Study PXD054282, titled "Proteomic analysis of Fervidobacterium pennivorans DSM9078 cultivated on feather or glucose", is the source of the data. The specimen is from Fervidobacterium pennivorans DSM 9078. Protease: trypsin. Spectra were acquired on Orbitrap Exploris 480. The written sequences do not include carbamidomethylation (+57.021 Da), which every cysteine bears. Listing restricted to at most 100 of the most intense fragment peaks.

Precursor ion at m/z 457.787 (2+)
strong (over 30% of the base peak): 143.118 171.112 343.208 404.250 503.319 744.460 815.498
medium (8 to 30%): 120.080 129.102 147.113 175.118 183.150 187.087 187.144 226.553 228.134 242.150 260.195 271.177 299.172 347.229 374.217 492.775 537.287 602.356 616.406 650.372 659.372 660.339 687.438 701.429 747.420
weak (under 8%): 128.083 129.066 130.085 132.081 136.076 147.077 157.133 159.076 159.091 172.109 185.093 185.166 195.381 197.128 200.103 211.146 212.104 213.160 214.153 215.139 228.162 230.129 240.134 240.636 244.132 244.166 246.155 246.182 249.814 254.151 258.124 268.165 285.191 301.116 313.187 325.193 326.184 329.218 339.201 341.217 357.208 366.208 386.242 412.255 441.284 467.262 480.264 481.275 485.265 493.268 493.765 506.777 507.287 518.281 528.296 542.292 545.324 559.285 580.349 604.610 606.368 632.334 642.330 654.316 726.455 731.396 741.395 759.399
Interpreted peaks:
- 147.113: y1
- 260.195: y2
- 347.229: y3
- 404.250: y4
- 503.319: y5
- 616.406: y6
- 687.438: y7
- 744.460: y8
- 815.498: y9
- 171.112: b2
- 228.134: b3
- 299.172: b4
- 412.255: b5
- 129.102: y1-H2O
- 130.085: y1-NH3
- 329.218: y3-H2O
- 386.242: y4-H2O
- 726.455: y8-H2O
- 143.118: a2
- 271.177: a4
- 129.066: int. AG
- 185.166: int. IV-CO
- 200.103: int. AGA
- 213.160: int. IV
- 242.150: int. GAI
- 313.187: int. AGAI
- 341.217: int. GAIV
Putative peptide: VAGAIVGSLK (99%)
Elemental formula: C41H75N11O12 | Intensity explained: 56% | Cleavages seen: 9 of 9